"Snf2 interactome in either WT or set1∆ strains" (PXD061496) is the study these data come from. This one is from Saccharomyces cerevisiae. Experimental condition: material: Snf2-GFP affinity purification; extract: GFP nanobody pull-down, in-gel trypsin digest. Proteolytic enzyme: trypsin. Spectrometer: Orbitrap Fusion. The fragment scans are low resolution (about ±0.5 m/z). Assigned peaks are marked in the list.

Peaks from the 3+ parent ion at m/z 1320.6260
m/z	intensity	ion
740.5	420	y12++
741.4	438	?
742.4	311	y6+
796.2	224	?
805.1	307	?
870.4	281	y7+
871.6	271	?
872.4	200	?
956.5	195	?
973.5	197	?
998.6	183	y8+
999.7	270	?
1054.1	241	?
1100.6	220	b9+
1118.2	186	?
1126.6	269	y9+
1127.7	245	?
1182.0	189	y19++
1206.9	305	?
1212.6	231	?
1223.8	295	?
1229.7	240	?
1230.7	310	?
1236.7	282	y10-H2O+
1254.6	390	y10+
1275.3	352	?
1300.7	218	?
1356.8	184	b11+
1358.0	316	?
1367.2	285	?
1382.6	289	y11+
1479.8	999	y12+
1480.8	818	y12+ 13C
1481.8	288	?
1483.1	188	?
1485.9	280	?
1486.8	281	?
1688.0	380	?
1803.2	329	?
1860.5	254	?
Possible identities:
1. FQALQQQQQQQQNQQQQNQQPQQQQQQQQNPK: fairly confident, 90%
Precursor error: -5.2 ppm | Explained intensity: 40% | Bond coverage: 10 of 31 | Observed mass: 3958.856 Da | Order not shown by the fragments: F1-Q9, Q12-N13, Q14-Q20, Q27-K32